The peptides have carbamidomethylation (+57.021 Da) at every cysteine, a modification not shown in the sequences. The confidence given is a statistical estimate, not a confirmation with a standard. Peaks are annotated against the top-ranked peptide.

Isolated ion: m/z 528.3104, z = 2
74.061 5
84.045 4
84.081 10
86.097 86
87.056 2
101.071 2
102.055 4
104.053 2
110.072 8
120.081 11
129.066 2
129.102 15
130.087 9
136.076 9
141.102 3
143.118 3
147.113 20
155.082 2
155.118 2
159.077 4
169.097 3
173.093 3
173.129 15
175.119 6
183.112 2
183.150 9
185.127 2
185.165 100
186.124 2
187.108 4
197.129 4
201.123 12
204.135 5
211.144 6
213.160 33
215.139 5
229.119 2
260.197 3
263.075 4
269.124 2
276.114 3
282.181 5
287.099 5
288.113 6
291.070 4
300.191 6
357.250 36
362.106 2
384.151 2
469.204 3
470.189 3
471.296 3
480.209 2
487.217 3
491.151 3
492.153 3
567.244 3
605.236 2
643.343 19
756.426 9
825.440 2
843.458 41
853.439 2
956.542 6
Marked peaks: 185.165 is a2, 86.097 is imm L/I, 843.458 is y8, 357.250 is y3, 213.160 is b2, 147.113 is y1, 643.343 is y6, 129.102 is y1-H2O, 173.129 is LS-CO internal, 201.123 is LS internal, 84.081 is imm K-NH3, 183.150 is PI-CO internal, 130.087 is y1-NH3, 756.426 is y7, 211.144 is PI internal, 956.542 is y9, 300.191 is b3, 282.181 is b3-H2O, 287.099 is DGN internal, 471.296 is y4, 260.197 is y2, 183.112 is LS-H2O internal, 384.151 is DGNP internal, 269.124 is GNP internal, 87.056 is imm N, 825.440 is y8-H2O, 229.119 is LD internal
Peptide call: VLSLDGNPIK, 99%
Modifications: none
Formula: C47H82N12O15
Monoisotopic mass: 1054.6023 Da
Error: +3.8 ppm
Explained intensity: 77%
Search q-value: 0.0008
From protein: LRRCT domain-containing protein (lron-7, A0A4V0IJI7)
Organism: Caenorhabditis elegans

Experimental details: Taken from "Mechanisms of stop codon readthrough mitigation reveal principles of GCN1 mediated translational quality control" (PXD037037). Species listed for the study: Caenorhabditis elegans and Homo sapiens. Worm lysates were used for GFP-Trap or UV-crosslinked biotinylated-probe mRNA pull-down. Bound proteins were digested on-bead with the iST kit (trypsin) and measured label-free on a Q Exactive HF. Peptides were produced with trypsin as the protease. The spectra come from Q Exactive HF, and fragmentation was by HCD.